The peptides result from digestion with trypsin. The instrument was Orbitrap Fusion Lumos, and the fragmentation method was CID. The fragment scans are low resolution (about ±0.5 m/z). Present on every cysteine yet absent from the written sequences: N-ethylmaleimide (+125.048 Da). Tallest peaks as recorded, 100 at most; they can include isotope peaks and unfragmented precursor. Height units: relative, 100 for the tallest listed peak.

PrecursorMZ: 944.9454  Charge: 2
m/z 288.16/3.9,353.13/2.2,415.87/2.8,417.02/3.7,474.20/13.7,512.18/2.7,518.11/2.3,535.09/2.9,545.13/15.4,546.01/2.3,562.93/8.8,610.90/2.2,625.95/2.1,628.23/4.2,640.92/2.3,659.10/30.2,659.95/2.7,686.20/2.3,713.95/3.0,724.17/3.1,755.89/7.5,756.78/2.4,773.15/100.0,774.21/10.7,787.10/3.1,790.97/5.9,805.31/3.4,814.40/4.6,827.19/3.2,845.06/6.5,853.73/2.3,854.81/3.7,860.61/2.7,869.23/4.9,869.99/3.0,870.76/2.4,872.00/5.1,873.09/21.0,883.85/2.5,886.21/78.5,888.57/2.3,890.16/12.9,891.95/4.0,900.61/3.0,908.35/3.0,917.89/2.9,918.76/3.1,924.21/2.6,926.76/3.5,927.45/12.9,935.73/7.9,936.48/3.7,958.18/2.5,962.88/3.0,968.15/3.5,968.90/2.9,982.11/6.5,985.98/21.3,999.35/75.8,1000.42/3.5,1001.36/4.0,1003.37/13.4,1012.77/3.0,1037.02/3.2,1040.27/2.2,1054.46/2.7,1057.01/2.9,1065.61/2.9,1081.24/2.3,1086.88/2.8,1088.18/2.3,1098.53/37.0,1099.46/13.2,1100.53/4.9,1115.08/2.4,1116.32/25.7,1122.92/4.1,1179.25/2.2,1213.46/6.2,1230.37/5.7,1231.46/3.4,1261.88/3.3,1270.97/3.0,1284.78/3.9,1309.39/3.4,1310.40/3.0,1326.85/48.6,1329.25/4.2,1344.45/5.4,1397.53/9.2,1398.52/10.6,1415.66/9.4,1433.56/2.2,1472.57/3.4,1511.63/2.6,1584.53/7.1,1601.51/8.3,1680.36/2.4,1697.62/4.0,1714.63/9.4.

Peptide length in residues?
The peptide has 16 residues.

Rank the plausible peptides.
FDDNACVLLNNAGEIR
Conf.: 99%

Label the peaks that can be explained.
y(2)+: 288.16
y(3)+: 417.02
y(4)+: 474.20
y(5)+: 545.13
y(6)+: 659.10
y(7)+: 773.15
y(8)+: 886.21
y(9)+: 999.35
y(10)+: 1098.53
y(11)+: 1326.85
y(12)+: 1397.53
y(13)+: 1511.63
b(5)+: 562.93
b(6)+: 790.97
b(7)+: 890.16
b(8)+: 1003.37
b(9)+: 1116.32
b(10)+: 1230.37
b(11)+: 1344.45
b(12)+: 1415.66
b(13)+: 1472.57
b(14)+: 1601.51
b(15)+: 1714.63
y(8)-NH3+: 869.23
b(7)-NH3+: 873.09
b(10)-NH3+: 1213.46
b(12)-NH3+: 1398.52
b(14)-NH3+: 1584.53
b(15)-NH3+: 1697.62
a(5)+: 535.09
y(6)+ iso1: 659.95
y(9)+ iso1: 1000.42
y(10)+ iso1: 1099.46
b(10)+ iso1: 1231.46

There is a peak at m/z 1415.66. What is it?
The signal at m/z 1415.66 is annotated b(12)+: the first 12 residues (FDDNACVLLNNA), charge 1+.

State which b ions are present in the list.
b5, b6, b7, b8, b9, b10, b11, b12, b13, b14 and b15.

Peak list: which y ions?
y2, y3, y4, y5, y6, y7, y8, y9, y10, y11, y12 and y13.